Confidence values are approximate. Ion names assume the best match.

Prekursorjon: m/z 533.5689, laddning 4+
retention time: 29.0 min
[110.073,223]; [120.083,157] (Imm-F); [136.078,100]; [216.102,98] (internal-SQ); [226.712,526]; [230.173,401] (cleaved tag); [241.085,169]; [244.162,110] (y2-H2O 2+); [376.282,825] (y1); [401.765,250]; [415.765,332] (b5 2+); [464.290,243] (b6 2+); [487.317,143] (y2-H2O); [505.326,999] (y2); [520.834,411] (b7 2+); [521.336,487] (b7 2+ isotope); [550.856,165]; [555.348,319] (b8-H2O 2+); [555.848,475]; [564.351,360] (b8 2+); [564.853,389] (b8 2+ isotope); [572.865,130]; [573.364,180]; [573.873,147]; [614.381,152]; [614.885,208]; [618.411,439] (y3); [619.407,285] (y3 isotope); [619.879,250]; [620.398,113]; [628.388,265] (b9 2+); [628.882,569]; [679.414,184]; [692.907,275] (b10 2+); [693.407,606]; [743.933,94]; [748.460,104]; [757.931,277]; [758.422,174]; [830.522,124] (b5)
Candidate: [+229.1629]-FRPSIPLSQEELEK[+229.1629]
Confidence in the match: almost certain
Mods: a TMT 6/10/11-plex tag on the N-terminus and a TMT 6/10/11-plex tag on K14
Mass error: +17.5 ppm
Matched intensity: 57%
Cleavages seen: 9 of 13
Neutral mass: 2130.246 Da
Residues the ladder does not order: F1-I5

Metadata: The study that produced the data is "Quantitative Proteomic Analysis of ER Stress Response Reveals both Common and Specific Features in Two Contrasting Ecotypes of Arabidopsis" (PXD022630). Sample organism: Arabidopsis thaliana. Recorded for this sample: material: whole seedlings. Protease for the digest: trypsin. The fragmentation method was HCD, and the measurements were made on Q Exactive.